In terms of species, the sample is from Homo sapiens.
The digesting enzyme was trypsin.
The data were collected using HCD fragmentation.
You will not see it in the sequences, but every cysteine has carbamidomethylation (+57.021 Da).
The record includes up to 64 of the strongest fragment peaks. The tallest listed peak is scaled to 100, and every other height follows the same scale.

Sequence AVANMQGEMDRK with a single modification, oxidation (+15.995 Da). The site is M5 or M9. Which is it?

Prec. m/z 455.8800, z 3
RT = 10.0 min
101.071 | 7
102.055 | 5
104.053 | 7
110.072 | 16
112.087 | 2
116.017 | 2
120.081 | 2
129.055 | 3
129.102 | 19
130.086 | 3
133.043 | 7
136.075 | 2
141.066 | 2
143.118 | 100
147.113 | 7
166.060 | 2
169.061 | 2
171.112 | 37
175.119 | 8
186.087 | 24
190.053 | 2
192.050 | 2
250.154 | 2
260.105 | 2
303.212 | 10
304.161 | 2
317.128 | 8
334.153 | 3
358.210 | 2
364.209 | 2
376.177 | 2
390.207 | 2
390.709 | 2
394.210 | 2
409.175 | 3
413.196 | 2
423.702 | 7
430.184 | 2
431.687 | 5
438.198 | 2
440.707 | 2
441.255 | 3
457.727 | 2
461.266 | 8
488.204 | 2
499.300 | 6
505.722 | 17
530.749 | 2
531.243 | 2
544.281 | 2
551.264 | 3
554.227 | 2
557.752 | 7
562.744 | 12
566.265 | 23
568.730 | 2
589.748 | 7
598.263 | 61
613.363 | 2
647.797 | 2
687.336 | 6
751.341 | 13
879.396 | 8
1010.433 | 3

The modification is on M9: AVANMQGEM[+15.9949]DRK. Compatible with y(6)^2 at 376.177, y(6) at 751.341 and y(7) at 879.396: M9. Not compatible: M5.

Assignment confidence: 99%
Peaks accounted for:
147.113 → y(1)
303.212 → y(2)
751.341 → y(6)
376.177 → y(6)^2
879.396 → y(7)
1010.433 → y(8)
505.722 → y(8)^2
562.744 → y(9)^2
598.263 → y(10)^2
647.797 → y(11)^2
171.112 → b(2)
129.102 → y(1)-H2O
130.086 → y(1)-NH3
431.687 → y(7)-NH3^2
554.227 → y(9)-NH3^2
566.265 → y(10)-CH4SO^2
589.748 → y(10)-NH3^2
143.118 → a(2)
186.087 → internal-AN
260.105 → internal-MQ
317.128 → internal-ANM
101.071 → imm(Q)
102.055 → imm(E)
104.053 → imm(M)
112.087 → imm(R-NH3)